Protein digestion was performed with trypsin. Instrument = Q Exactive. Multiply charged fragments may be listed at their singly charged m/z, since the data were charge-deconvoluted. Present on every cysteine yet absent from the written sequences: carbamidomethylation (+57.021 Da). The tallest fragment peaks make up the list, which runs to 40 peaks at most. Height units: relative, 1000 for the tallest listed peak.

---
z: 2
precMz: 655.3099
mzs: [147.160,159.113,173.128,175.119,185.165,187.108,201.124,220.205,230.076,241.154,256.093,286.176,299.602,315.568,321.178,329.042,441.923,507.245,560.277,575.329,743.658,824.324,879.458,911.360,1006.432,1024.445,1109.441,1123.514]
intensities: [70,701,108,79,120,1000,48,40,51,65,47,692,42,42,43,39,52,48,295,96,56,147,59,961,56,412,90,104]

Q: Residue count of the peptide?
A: 13 residues.

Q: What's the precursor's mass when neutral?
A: That works out to 1308.605 Da: (m/z − 1.00728) × 2.

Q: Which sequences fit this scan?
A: SVVLSSDDEGSSK
Conf.: high

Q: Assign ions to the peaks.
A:
y3: 321.178
y5: 507.245
y8: 824.324
y9: 911.360
y10: 1024.445
y11: 1123.514
b2: 187.108
b3: 286.176
y10-H2O: 1006.432
a2: 159.113
internal LS-CO: 173.128
internal LS: 201.124

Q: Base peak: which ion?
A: The identity of the m/z 187.108 peak is b2: the first 2 residues (SV), charge 1+.